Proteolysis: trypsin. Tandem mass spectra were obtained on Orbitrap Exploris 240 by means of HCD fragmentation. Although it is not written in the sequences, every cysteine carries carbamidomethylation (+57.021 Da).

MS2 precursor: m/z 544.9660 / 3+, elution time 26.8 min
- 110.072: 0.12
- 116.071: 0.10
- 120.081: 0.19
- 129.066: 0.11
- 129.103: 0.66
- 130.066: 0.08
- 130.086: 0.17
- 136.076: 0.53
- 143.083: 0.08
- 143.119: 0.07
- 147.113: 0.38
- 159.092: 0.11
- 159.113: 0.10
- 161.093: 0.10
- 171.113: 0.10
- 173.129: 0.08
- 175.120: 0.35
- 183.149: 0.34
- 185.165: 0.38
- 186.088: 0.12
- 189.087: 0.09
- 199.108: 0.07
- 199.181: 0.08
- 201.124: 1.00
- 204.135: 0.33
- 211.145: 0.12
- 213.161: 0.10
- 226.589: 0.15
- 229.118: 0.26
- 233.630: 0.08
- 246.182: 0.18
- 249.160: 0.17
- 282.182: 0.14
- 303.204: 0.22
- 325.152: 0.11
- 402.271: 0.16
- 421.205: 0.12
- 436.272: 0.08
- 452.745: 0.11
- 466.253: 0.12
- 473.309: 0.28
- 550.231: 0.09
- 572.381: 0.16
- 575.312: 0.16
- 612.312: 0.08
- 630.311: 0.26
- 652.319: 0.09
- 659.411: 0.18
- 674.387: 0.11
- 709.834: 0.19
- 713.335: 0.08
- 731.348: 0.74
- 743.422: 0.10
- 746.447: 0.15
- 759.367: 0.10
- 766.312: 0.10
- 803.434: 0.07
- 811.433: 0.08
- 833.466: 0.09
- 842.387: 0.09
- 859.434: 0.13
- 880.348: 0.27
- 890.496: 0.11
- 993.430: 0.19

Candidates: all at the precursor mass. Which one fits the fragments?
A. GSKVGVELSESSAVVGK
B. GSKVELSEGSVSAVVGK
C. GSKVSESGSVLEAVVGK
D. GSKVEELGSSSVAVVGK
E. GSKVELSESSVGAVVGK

D, which is GSKVEELGSSSVAVVGK. The number of matched b and y ions is 5 for A, 7 for B, 5 for C, 10 for D and 5 for E.

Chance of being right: 0.99
Explained peaks:
y1-H2O+: 129.10
y1-NH3+: 130.09
y1+: 147.11
y2+: 204.14
y3+: 303.20
y4+: 402.27
y5+: 473.31
y6+: 572.38
b6+: 630.31
y7+: 659.41
y8+: 746.45
y10+: 890.50